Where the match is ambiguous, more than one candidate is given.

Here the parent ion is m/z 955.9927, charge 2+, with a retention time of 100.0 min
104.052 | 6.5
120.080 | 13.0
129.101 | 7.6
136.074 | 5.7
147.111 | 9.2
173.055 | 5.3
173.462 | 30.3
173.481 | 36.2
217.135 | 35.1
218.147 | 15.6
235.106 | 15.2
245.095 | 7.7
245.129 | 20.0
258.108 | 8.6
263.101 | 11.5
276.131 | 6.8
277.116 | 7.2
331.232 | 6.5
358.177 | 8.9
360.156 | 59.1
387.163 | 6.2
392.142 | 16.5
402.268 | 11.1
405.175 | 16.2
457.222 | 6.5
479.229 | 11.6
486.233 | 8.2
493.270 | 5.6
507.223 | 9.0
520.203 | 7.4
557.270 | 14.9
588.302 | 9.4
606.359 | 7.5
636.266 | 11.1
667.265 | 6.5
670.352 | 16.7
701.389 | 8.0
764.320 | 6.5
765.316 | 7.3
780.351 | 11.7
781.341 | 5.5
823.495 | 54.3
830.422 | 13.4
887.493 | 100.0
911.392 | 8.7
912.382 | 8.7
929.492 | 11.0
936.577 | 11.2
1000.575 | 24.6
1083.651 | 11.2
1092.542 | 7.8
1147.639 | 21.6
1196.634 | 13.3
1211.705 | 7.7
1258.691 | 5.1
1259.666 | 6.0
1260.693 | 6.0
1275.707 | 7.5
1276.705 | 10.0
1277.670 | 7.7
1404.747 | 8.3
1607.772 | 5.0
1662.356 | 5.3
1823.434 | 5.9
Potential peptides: {"MLDFEQFLPM(ox)LQAIAK": "99%"}
Mods: oxidation on M10; Chemical formula: C88H139N19O24S2; Calculated monoisotopic mass: 1909.9682 Da; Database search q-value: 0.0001; Taxon: Labeo rohita; Observed mass: 1909.971 Da
Identified fragments:
104.052 | 6.5 (immonium M)
120.080 | 13.0 (immonium F)
129.101 | 7.6 (y1-H2O)
136.074 | 5.7 (n/a)
147.111 | 9.2 (y1)
173.055 | 5.3 (n/a)
173.462 | 30.3 (n/a)
173.481 | 36.2 (n/a)
217.135 | 35.1 (a2)
218.147 | 15.6 (y2)
235.106 | 15.2 (internal DF-CO)
245.095 | 7.7 (internal PM(ox))
245.129 | 20.0 (b2)
258.108 | 8.6 (internal EQ)
263.101 | 11.5 (internal DF)
276.131 | 6.8 (internal QF)
277.116 | 7.2 (internal FE)
331.232 | 6.5 (y3)
358.177 | 8.9 (internal LPM(ox))
360.156 | 59.1 (b3)
387.163 | 6.2 (internal FEQ-H2O)
392.142 | 16.5 (internal DFE)
402.268 | 11.1 (y4)
405.175 | 16.2 (internal FEQ)
457.222 | 6.5 (n/a)
479.229 | 11.6 (a4)
486.233 | 8.2 (internal PM(ox)LQ)
493.270 | 5.6 (n/a)
507.223 | 9.0 (b4)
520.203 | 7.4 (internal DFEQ)
557.270 | 14.9 (internal PM(ox)LQA)
588.302 | 9.4 (n/a)
606.359 | 7.5 (n/a)
636.266 | 11.1 (b5)
667.265 | 6.5 (n/a)
670.352 | 16.7 (internal PM(ox)LQAI)
701.389 | 8.0 (n/a)
764.320 | 6.5 (b6)
765.316 | 7.3 (n/a)
780.351 | 11.7 (n/a)
781.341 | 5.5 (n/a)
823.495 | 54.3 (y8-CH4SO)
830.422 | 13.4 (n/a)
887.493 | 100.0 (y8)
911.392 | 8.7 (b7)
912.382 | 8.7 (n/a)
929.492 | 11.0 (n/a)
936.577 | 11.2 (y9-CH4SO)
1000.575 | 24.6 (y9)
1083.651 | 11.2 (y10-CH4SO)
1092.542 | 7.8 (n/a)
1147.639 | 21.6 (y10)
1196.634 | 13.3 (n/a)
1211.705 | 7.7 (y11-CH4SO)
1258.691 | 5.1 (y11-NH3)
1259.666 | 6.0 (n/a)
1260.693 | 6.0 (n/a)
1275.707 | 7.5 (y11)
1276.705 | 10.0 (y11 iso1)
1277.670 | 7.7 (n/a)
1404.747 | 8.3 (y12)
1607.772 | 5.0 (n/a)
1662.356 | 5.3 (n/a)
1823.434 | 5.9 (n/a)

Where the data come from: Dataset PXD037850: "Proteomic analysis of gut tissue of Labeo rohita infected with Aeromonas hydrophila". The sample was taken from Labeo rohita. Experimental condition: material: intestine tissue; treatment: vehicle (PBS injection); time: 48 hours post infection. Digestion was done with trypsin. Fragment spectra were generated by HCD and measured on Orbitrap Fusion.